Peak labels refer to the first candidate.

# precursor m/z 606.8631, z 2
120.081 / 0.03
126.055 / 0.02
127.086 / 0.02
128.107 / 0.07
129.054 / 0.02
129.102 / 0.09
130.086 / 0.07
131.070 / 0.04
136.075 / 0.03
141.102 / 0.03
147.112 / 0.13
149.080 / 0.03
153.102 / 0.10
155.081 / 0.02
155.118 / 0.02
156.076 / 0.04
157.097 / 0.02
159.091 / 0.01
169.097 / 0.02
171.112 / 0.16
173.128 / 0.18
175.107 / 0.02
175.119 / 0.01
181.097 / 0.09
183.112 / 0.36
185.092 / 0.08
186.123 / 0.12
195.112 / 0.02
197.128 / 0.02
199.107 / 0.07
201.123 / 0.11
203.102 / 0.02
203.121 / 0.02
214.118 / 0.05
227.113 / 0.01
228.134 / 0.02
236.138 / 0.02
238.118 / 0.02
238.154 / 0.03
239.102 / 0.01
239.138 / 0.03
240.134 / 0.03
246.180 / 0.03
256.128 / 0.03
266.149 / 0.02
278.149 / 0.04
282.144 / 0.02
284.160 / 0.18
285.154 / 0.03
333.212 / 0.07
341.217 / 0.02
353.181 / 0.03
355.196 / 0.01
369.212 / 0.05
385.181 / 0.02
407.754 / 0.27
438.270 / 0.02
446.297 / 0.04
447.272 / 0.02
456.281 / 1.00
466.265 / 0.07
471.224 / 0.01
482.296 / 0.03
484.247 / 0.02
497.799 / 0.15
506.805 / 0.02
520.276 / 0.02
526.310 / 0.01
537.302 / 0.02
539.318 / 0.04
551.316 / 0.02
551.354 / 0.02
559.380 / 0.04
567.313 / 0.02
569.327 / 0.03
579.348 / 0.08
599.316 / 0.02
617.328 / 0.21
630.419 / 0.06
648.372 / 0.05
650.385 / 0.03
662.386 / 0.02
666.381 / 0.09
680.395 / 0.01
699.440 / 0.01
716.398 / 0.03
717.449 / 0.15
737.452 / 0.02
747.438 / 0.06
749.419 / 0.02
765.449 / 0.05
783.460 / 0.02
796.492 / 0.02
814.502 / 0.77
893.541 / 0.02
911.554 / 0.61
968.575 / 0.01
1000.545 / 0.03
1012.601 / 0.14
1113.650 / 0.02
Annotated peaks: y1 +K (147.112) | y2 +V (246.180) | y3 +S (333.212) | y4 +L (446.297) | y5 +L (559.380) | y6 +A (630.419) | y7 +S (717.449) | y8 +P (814.502) | y8^2 (407.754) | y9 +P (911.554) | y9^2 (456.281) | y10 +T (1012.601) | y10^2 (506.805) | y11 +T (1113.650) | b2 +VT (201.123) | y1-H2O (129.102) | y1-NH3 (130.086) | y7-H2O (699.440) | y8-H2O (796.492) | y9-H2O (893.541) | y9-H2O^2 (447.272) | y10-H2O^2 (497.799) | b2-H2O (183.112) | b3-H2O (284.160) | b8-H2O (749.419) | a2 (173.128) | internal-PS-CO (157.097) | internal-TP-CO (171.112) | internal-TT-CO (175.107) | internal-TP-H2O (181.097) | internal-PS (185.092) | internal-PP (195.112) | internal-TP (199.107) | internal-TT (203.102) | internal-PSA-H2O (238.118) | internal-PSA (256.128) | internal-PPS (282.144) | internal-PPSA (353.181) | internal-PSAL (369.212) | internal-PPSAL (466.265) | internal-PSALL (482.296) | internal-PSALLS (569.327) | internal-PPSALL (579.348)
Assignment: VTTPPSALLSVK 99%
PTMs: none; Molecular formula: C55H97N13O17; Precursor mass error: -0.7 ppm; Explained intensity: 74%; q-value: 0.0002; Termini: one end was not made by the enzyme; Order not fixed by the main ion series: none

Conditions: The analysed material came from Marchantia polymorpha. Protein cleavage by trypsin. The spectra come from Orbitrap Exploris 480, and fragmentation was by HCD.